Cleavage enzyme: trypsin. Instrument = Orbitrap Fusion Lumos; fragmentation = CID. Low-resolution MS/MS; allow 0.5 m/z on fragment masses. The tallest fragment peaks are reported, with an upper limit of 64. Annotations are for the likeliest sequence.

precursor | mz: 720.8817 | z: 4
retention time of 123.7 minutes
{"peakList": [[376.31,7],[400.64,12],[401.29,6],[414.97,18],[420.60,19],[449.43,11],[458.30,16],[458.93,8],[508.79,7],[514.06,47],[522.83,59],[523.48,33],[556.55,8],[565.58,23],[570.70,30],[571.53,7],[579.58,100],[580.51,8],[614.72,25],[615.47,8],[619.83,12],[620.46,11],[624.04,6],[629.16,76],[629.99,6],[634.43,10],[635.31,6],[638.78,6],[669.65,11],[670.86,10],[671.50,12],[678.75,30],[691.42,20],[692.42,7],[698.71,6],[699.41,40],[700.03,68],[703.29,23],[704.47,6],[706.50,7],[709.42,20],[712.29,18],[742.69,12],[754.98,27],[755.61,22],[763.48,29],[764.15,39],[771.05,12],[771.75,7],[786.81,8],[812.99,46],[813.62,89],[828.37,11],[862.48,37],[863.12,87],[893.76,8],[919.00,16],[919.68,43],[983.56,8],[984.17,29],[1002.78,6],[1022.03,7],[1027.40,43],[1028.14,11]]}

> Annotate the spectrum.
y13^2 (699.41), y14^2 (763.48), y15^2 (812.99), y16^2 (862.48), y17^2 (919.00), y18^2 (983.56), y19^2 (1027.40), b3 (634.43), b4 (691.42), b5 (828.37), b5^2 (414.97), b6^2 (458.30), b7^2 (522.83), b8^2 (579.58), b9^2 (629.16), b10^2 (678.75), b11^2 (742.69), b12^2 (771.05), b4 M+1 (692.42)

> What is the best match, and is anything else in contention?
(tmt)-C(cam)LMGHSEIVVQGLSGEDVLARPQR (firm, 99%)